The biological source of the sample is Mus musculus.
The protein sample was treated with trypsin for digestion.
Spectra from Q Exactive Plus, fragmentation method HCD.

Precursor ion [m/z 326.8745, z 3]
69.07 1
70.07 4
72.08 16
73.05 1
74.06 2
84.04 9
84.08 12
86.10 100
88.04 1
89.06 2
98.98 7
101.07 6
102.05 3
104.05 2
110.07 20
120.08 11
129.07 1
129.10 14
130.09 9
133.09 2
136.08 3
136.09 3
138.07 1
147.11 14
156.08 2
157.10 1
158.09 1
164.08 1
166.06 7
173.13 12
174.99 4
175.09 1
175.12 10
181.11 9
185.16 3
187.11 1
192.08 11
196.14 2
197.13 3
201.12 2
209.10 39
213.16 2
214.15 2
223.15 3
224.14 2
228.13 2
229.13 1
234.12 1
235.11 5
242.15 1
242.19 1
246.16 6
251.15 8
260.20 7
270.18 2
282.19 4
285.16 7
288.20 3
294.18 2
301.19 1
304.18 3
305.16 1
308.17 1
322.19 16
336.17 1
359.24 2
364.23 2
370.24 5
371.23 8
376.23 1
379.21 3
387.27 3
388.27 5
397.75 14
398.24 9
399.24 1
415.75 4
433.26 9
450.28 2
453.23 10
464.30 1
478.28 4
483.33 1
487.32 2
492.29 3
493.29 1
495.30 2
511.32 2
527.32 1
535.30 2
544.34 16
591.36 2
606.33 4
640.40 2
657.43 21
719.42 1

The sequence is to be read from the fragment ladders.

Converting the precursor at m/z 326.8745 (3+) to neutral mass gives 977.602 Da.

y ions, from the C-terminus, starting at water plus a proton (19.018):
y1 147.11: +128.09 = K
y2 260.20: +113.09 = L/I
y4 487.32: +227.12 = possibly A + R, or L/I + N, or Q + V
y5 544.34: +57.02 = G
y6 657.43: +113.09 = L/I
Gap from the last y ion to MH+: 321.18 = residues left unassigned

b series, read from the N-terminus, starting from a proton (1.007):
b 322.19: +321.18 = residues left unassigned
b 492.29: +170.10 = possibly A + V, or G + L/I
b 591.36: +99.07 = V
b 719.42: +128.06 = Q
From the final b ion to the whole peptide (MH+ minus water): 241.18 = possibly K + L/I

These singly charged ions give only part of the sequence: (321.18 Da)LGVQLK. L = Leu or Ile.

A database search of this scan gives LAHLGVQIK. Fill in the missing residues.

321.18: LAH, 321.180 by calculation
Whole peptide: calculated 977.602 Da, measured 977.602.

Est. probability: 99%
Assignments: y1 = 147.11, y1++ = 74.06, y2 = 260.20, y4 = 487.32, y5 = 544.34, y6 = 657.43, y7++ = 397.75, y8++ = 433.26, b3 = 322.19, b5 = 492.29, b6 = 591.36, b7 = 719.42, y1-H2O = 129.10, y1-NH3 = 130.09, y2-H2O = 242.19, y3-H2O = 370.24, y3-NH3 = 371.23, y5-NH3 = 527.32, y6-NH3 = 640.40, b3-H2O = 304.18, a5 = 464.30, internal GV = 157.10, internal AH-CO = 181.11, internal AH = 209.10, internal QI-CO = 214.15, internal HL-CO = 223.15, internal VQ = 228.13, internal QI = 242.15, internal HL = 251.15, internal LGV = 270.18, internal GVQ = 285.16, internal HLG = 308.17, internal AHLG = 379.21, Imm-V = 72.08, Imm-Q-NH3 = 84.04, Imm-K-NH3 = 84.08, Imm-L/I = 86.10, Imm-Q = 101.07, Imm-H = 110.07